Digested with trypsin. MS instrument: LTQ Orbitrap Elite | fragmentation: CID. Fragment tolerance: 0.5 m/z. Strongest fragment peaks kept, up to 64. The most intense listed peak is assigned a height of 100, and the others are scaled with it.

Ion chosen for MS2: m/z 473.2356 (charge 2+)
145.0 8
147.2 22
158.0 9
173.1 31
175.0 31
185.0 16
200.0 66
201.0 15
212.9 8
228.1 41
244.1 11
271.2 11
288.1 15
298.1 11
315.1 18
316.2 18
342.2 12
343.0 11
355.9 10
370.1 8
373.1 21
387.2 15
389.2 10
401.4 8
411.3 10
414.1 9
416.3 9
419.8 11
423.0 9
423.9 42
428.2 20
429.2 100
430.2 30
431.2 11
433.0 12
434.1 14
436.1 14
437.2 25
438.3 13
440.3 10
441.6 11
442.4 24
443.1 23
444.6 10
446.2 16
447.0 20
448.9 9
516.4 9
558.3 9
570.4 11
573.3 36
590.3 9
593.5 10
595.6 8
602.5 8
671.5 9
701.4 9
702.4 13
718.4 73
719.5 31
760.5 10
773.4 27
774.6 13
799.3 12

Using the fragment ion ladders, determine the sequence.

With m/z 473.2356 and charge 2+, the precursor has a neutral mass of 944.457 Da.

In the y series, reading runs from the C-terminus and begins at water plus a proton (19.018):
y1 147.2: +128.2 = K/Q
y? 516.4: +369.2 = a gap, left open
y? 573.3: +56.9 = G
y? 702.4: +129.1 = E
y? 773.4: +71.0 = A
Subtracting the last y ion from MH+: 172.1 = a gap that could be A + T, or D + G

b ions in order from the N-terminus, measured from a proton (1.007):
b? 173.1: +172.1 = a gap that could be A + T, or D + G
b? 244.1: +71.0 = A
b? 373.1: +129.0 = E
b? 558.3: +185.2 = a gap that could be A + N, or G + K/Q
b? 799.3: +241.0 = a gap that could be K/Q + L/I
Beyond the last b ion, up to the whole peptide (MH+, less water): 128.2 = K/Q

Between the cleavages of b 558.3 and y 516.4, by the precursor mass: 128.2 = K/Q

From these steps alone: [172.1]AEG(K/Q)[241.0](K/Q).

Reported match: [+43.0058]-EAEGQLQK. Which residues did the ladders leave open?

[+43.0058]-E accounts for the 172.1 gap (calc. 172.048).
LQ accounts for the 241.0 gap (calc. 241.143).
Total: 944.456 Da calculated, 944.457 Da from the precursor.

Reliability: very likely
What each peak is:
145.0: a1
147.2: y1
173.1: b1
244.1: b2
373.1: b3
387.2: y7++
516.4: y4
558.3: b5
573.3: y5
702.4: y6
773.4: y7
799.3: b7